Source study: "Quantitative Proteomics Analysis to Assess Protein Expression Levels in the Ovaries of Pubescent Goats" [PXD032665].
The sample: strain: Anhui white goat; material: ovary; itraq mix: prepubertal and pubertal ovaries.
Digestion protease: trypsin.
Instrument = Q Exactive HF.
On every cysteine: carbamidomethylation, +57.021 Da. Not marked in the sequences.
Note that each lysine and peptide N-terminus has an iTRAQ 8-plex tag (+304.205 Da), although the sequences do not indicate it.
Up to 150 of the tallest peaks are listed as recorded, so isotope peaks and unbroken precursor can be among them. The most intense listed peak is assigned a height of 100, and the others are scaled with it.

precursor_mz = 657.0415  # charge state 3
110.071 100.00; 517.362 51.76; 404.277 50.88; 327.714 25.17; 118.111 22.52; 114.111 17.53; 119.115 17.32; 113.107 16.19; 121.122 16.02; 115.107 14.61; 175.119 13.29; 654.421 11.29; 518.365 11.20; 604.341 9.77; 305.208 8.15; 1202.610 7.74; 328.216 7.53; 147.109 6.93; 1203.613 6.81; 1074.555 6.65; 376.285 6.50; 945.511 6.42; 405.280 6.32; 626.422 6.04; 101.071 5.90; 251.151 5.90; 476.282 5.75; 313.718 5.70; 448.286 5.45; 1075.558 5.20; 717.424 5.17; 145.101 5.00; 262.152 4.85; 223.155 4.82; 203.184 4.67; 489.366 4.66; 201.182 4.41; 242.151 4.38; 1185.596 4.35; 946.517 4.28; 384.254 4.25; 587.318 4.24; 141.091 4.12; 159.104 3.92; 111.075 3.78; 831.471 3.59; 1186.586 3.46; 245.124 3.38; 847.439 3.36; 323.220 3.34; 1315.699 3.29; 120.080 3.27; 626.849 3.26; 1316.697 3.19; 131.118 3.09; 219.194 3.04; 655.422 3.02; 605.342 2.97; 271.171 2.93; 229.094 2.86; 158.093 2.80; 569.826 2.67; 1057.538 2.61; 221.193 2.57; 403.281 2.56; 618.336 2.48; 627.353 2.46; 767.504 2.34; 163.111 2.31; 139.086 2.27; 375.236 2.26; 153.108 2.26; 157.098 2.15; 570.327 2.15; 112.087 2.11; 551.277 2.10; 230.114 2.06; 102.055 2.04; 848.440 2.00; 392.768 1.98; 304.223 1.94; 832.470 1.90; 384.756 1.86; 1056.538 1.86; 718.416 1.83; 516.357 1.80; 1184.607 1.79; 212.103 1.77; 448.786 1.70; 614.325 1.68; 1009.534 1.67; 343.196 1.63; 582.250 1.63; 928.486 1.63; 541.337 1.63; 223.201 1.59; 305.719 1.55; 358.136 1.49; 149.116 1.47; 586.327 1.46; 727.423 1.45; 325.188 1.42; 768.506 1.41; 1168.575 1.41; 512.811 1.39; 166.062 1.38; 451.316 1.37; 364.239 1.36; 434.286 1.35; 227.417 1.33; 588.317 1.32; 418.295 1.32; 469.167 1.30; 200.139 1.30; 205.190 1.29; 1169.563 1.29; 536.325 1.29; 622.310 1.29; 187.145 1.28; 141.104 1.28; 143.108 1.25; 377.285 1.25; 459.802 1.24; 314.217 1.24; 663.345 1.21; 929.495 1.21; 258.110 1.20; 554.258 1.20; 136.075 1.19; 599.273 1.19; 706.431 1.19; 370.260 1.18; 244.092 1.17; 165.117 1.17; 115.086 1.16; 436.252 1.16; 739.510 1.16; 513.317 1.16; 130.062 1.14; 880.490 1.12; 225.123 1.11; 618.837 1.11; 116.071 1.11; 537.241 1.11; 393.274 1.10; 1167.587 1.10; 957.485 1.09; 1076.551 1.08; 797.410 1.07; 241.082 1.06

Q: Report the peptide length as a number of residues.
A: Its length is 14 residues.

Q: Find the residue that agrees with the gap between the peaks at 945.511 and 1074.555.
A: Taking the difference yields 129.044, in agreement with glutamate (E), residue mass 129.043.

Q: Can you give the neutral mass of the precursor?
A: It comes to 1968.103 Da, via (m/z − 1.00728) × 3.

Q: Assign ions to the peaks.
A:
  110.07 H immonium
  517.36 b2
  404.28 b1
  327.71 b3^2+
  118.11 reporter ion
  114.11 reporter ion
  119.12 reporter ion
  113.11 reporter ion
  121.12 reporter ion
  115.11 reporter ion
  175.12 y1
  654.42 b3
  518.37 b2 isotope
  604.34 y5
  1202.61 y10
  328.22 b3^2+ isotope
  1203.61 y10 isotope
  1074.56 y9
  376.29 a1
  945.51 y8
  405.28 b1 isotope
  626.42 a3
  101.07 Q immonium
  251.15 internal-LH
  476.28 y4
  448.29 b5^2+
  1075.56 y9 isotope
  717.42 y6
  262.15 y2
  223.16 internal-LH-CO
  489.37 a2
  242.15 internal-LQ
  1185.60 y10-NH3
  946.52 y8 isotope
  384.25 b4^2+
  587.32 y5-NH3
  111.08 H immonium isotope
  831.47 y7
  245.12 y2-NH3
  1315.70 y11
  626.85 b8^2+
  1316.70 y11 isotope
  655.42 b3 isotope
  605.34 y5 isotope
  229.09 internal-NN
  158.09 y1-NH3
  569.83 b7^2+
  1057.54 y9-NH3
  618.34 b8-NH3^2+
  627.35 b8^2+ isotope
  767.50 b4
  375.24 y3
  570.33 b7^2+ isotope
  112.09 R-NH3 immonium
  230.11 internal-QT
  102.06 E immonium
  832.47 y7 isotope
  384.76 b4^2+ isotope
  1056.54 y9-H2O
  1184.61 y10-H2O
  212.10 internal-QT-H2O
  448.79 b5^2+ isotope
  343.20 internal-IQT
  928.49 y8-NH3
  358.14 internal-ENN
  586.33 y5-H2O
  325.19 internal-IQT-H2O
  768.51 b4 isotope
  512.81 b6^2+
  588.32 y5-NH3 isotope
  377.29 a1 isotope
  929.50 y8-NH3 isotope
  258.11 internal-QE
  244.09 internal-EN
  739.51 a4
  513.32 b6^2+ isotope
  618.84 b8-NH3^2+ isotope

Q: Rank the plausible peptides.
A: VLHLQENNIQTISR
Assignment confidence: 99%

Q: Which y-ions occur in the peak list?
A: y1, y2, y3, y4, y5, y6, y7, y8, y9, y10 and y11.

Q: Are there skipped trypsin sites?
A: The peptide contains none.

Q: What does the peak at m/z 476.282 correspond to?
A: mz=476.282; ion=y4; description=the last 4 residues (TISR), charge 1+